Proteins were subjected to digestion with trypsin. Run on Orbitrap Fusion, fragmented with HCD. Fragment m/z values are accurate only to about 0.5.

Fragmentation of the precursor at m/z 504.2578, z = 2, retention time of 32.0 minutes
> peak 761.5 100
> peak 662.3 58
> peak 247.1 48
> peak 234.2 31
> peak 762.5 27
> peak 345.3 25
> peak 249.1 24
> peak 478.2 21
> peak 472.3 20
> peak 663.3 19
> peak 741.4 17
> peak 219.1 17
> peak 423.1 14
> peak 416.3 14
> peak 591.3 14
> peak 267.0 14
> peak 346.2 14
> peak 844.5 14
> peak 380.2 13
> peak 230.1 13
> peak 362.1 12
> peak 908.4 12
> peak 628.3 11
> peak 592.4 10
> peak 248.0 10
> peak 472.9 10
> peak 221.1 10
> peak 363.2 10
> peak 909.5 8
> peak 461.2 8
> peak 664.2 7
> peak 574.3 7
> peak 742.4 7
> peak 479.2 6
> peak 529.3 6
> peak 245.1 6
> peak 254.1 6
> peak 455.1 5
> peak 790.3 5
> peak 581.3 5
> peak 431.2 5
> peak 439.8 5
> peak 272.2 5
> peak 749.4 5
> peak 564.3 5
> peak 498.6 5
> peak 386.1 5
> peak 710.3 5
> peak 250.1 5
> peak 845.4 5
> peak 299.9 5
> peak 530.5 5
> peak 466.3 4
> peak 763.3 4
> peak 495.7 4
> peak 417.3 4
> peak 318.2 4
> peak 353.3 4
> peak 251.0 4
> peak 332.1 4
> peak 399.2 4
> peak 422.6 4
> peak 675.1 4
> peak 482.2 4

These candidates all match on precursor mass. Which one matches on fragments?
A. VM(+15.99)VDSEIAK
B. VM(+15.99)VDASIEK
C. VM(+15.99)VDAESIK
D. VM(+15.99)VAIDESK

D fits best. Count of matched b and y ions: 9 for A, 8 for B, 8 for C and 13 for D.

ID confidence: very high
Assigned peaks:
761.5  y7
662.3  y6
247.1  b2
234.2  y2
762.5  y7 M+1
478.2  y4
663.3  y6 M+1
219.1  a2
591.3  y5
908.4  y8
909.5  y8 M+1
461.2  y4-NH3
574.3  y5-NH3
479.2  y4 M+1
318.2  a3
399.2  b4-H2O